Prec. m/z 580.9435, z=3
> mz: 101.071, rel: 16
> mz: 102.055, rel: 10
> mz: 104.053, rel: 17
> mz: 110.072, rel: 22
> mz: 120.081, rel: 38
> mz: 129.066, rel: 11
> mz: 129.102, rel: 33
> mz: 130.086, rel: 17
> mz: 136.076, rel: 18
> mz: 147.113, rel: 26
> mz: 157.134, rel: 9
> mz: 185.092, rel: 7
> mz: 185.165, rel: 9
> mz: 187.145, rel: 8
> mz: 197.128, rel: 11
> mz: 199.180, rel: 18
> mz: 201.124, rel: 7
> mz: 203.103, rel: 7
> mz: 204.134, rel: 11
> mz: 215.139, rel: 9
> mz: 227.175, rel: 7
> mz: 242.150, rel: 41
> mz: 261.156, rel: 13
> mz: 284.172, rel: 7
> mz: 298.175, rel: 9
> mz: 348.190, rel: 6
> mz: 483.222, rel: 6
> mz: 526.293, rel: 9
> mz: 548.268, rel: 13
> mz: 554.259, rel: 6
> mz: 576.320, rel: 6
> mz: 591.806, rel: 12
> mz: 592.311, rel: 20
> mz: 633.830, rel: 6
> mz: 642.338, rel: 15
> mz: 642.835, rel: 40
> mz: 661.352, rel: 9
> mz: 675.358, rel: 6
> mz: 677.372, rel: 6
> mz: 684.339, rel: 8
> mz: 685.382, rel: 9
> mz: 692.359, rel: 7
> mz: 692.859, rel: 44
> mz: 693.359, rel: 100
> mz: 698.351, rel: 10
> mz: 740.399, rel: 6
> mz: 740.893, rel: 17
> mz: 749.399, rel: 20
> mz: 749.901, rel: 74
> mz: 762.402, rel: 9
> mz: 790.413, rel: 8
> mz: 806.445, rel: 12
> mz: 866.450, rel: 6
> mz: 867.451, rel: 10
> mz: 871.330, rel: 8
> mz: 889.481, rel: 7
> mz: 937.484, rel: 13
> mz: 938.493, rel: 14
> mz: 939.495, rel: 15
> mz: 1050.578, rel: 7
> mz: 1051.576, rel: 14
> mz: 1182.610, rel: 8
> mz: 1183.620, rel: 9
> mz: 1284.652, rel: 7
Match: ESVNAAFEMTLTEGNK
Match confidence: 0.90
Alternative assignments: n/a
Chemical formula: C73H117N19O28S; Precursor error: +2.9 ppm; Intensity explained: 20%; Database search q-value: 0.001; From protein: Enoyl-CoA hydratase, mitochondrial (Echs1, Q8BH95); Protein's organism: Mus musculus; Residues whose order the peaks leave open: E1-M9, T12-G14
Peak identities:
  147.113 y1
  261.156 y2
  548.268 y5
  661.352 y6
  762.402 y7
  129.102 y1-H2O
  130.086 y1-NH3
  483.222 b5-H2O
  554.259 b6-H2O
  102.055 a1
  104.053 immonium M
  120.081 immonium F
Looks chimeric with: GAILTTMLATRNFSGGK (3+), giving b2 129.066, y2 204.134, b3 242.150, y4 348.190, y8 866.450, y9 937.484

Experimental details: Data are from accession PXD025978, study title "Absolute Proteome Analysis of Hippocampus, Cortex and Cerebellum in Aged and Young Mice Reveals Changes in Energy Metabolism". Sampled organism(s): Mus musculus. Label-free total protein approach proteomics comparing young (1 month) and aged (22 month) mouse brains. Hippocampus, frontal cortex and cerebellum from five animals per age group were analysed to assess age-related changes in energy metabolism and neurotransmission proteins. Conditions of this sample: strain: C57BL/10J; extract: SDS lysate, MED FASP LysC and trypsin digest. The sample was digested using trypsin. Instrument = Q Exactive HF; fragmentation = HCD.